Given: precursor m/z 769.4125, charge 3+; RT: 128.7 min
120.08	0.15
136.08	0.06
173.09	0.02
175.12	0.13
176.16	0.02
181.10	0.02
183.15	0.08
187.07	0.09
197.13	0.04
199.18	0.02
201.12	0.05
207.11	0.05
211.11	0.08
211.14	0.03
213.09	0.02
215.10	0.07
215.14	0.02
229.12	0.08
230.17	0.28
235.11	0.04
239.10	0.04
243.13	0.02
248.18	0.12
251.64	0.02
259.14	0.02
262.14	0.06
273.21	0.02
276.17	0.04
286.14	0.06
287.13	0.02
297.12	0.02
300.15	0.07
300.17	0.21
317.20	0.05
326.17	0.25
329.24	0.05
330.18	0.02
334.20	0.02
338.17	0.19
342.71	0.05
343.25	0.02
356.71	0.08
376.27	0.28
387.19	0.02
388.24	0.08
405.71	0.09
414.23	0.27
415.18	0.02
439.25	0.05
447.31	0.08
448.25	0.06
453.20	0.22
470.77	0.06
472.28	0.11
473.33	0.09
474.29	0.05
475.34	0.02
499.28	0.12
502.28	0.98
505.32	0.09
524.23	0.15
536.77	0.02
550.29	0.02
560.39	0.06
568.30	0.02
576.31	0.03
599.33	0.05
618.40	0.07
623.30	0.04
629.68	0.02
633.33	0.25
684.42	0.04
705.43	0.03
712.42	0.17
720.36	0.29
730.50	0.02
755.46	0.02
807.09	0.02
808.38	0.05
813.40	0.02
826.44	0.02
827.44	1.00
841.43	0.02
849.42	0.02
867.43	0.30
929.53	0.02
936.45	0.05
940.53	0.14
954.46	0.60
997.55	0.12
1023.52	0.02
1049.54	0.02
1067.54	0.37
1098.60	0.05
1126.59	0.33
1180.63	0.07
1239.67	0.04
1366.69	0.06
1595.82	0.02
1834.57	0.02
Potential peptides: {"[+229.1629]-SANPLDLGEILSFSGQTATR": "99%"}
Modifications: a TMT 6/10/11-plex tag on the N-terminus
Molecular formula: C97[13C]4H165N26[15N]O34
Theoretical neutral mass: 2305.2117 Da
Precursor error: +1.7 ppm
Intensity explained: 67%
Bond coverage: 18 of 19
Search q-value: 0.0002
Residues the ladder does not order: T17-A18
Peak annotations: 120.08 (F immonium); 173.09 (internal TA); 175.12 (y1+); 183.15 (internal PL-CO); 187.07 (internal GE); 201.12 (internal LS); 207.11 (internal SF-CO); 211.14 (internal PL); 215.14 (internal EI-CO); 229.12 (internal LD); 230.17 (tag ion); 235.11 (internal SF); 243.13 (internal EI); 259.14 (y2-NH3+); 276.17 (y2+); 286.14 (internal DLG); 287.13 (internal GQT); 300.15 (internal LGE); 317.20 (b1+); 326.17 (internal PLD); 330.18 (y3-NH3+); 388.24 (b2+); 415.18 (internal DLGE); 439.25 (internal PLDL); 448.25 (y4+); 474.29 (a3+); 502.28 (b3+); 576.31 (y5+); 599.33 (b4+); 633.33 (y6+); 684.42 (a5+); 712.42 (b5+); 720.36 (y7+); 827.44 (b6+); 849.42 (y8-H2O+); 867.43 (y8+); 936.45 (y9-H2O+); 940.53 (b7+); 954.46 (y9+); 997.55 (b8+); 1049.54 (y10-H2O+); 1067.54 (y10+); 1098.60 (a9+); 1126.59 (b9+); 1180.63 (y11+); 1239.67 (b10+); 1366.69 (y13+)

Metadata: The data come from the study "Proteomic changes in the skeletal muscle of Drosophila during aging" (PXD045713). The biological material was derived from Drosophila melanogaster. Sample details: run type: fraction series; strain: w1118; material: thorax (skeletal muscle), male; mixed conditions: age 1 week and 8 weeks; fraction: 2. Enzyme: trypsin. These are HCD spectra acquired on Orbitrap Fusion.